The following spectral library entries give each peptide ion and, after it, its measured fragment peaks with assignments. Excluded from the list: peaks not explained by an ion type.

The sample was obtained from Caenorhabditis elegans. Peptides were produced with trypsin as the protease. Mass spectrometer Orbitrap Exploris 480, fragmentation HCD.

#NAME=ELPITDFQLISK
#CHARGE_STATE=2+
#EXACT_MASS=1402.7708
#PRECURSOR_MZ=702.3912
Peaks
120.080, 264 (immonium F)
129.102, 68 (y1-H2O)
183.148, 893 (internal LP-CO)
211.144, 338 (internal LP)
215.137, 554 (a2)
234.144, 274 (y2)
243.133, 165 (b2)
312.187, 90 (a3)
340.186, 68 (b3)
347.228, 90 (y3)
427.215, 70 (internal PITD)
460.307, 92 (y4)
492.209, 85 (internal TDFQ)
572.320, 134 (y10-H2O++)
581.326, 626 (y10++)
735.439, 89 (y6)
850.459, 175 (y7)
951.507, 999 (y8)
1064.596, 227 (y9)
1161.642, 321 (y10)
Match probability: 99%

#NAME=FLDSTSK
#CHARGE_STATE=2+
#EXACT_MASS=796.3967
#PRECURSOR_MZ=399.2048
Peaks
120.080, 999 (immonium F)
129.102, 52 (y1-H2O)
130.085, 17 (y1-NH3)
147.112, 48 (y1)
216.134, 34 (y2-H2O)
233.164, 408 (a2)
234.143, 113 (y2)
261.159, 51 (b2)
286.103, 34 (internal DST-H2O)
304.115, 13 (internal DST)
335.192, 48 (y3)
376.188, 10 (b3)
404.211, 13 (y4-H2O)
422.223, 123 (y4)
519.239, 44 (y5-H2O)
537.248, 519 (y5)
632.324, 24 (y6-H2O)
650.333, 284 (y6)
Match probability: 99%

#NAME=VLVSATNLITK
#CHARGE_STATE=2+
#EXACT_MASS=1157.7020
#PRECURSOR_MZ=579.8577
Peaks
129.102, 349 (y1-H2O)
130.086, 53 (y1-NH3)
147.113, 150 (y1)
185.164, 999 (a2)
213.159, 907 (b2)
248.160, 64 (y2)
329.181, 91 (internal TNL)
361.241, 53 (y3)
400.217, 74 (internal ATNL)
588.372, 44 (y5)
689.417, 138 (y6)
760.449, 202 (y7)
829.485, 43 (y8-H2O)
847.482, 743 (y8)
929.536, 52 (y9-NH3)
946.549, 697 (y9)
1059.634, 79 (y10)
Match probability: 99%

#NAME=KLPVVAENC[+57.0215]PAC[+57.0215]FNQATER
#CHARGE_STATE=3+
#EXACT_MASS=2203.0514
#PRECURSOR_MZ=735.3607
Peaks
120.080, 230 (immonium F)
133.042, 624 (immonium C(cam))
169.098, 111 (internal PA)
169.133, 158 (internal PV-CO)
175.118, 214 (y1)
197.128, 201 (internal PV)
242.186, 127 (b2)
296.195, 185 (b6-NH3++)
367.233, 110 (internal PVVA)
405.208, 209 (y3)
476.245, 220 (y4)
506.265, 144 (b9++)
537.371, 285 (b5)
597.268, 424 (y10++)
604.300, 312 (y5)
718.349, 526 (y6)
737.454, 197 (b7)
851.491, 149 (b8)
865.408, 585 (y7)
1011.523, 327 (b9)
1025.445, 999 (y8)
1096.481, 418 (y9)
1193.533, 905 (y10)
Match probability: 99%

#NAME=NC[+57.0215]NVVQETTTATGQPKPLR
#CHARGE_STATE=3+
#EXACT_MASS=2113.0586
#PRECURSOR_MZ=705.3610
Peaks
133.043, 69 (immonium C(cam))
175.119, 87 (y1)
186.122, 98 (internal NV-CO)
214.118, 132 (internal NV)
228.133, 173 (internal VQ)
247.085, 127 (a2)
258.053, 144 (b2-NH3)
258.107, 99 (internal QE)
275.079, 999 (b2)
313.185, 113 (internal NVV)
357.176, 89 (internal VQE)
372.099, 90 (b3-NH3)
374.147, 139 (internal C[+57.0215]NV)
385.255, 264 (y3)
389.121, 581 (b3)
448.773, 57 (y8++)
458.224, 95 (internal VQET)
460.194, 67 (a4)
488.191, 433 (b4)
585.336, 150 (y11++)
587.261, 137 (b5)
610.402, 439 (y5)
626.847, 72 (y12-H2O++)
635.856, 221 (y12++)
691.378, 111 (y13-H2O++)
691.857, 66 (y13-NH3++)
700.376, 352 (y13++)
755.392, 139 (y14-H2O++)
755.894, 432 (y14-NH3++)
764.409, 494 (y14++)
795.481, 236 (y7)
804.935, 95 (y15-H2O++)
813.941, 924 (y15++)
863.484, 127 (y16++)
863.980, 159 (y16++ iso1)
896.528, 304 (y8)
920.491, 235 (y17++)
920.997, 348 (y17++ iso1)
967.572, 307 (y9)
1068.604, 133 (y10)
1069.617, 156 (y10 iso1)
1169.662, 255 (y11)
1270.700, 151 (y12)
1399.747, 204 (y13)
1527.815, 94 (y14)
Match probability: 99%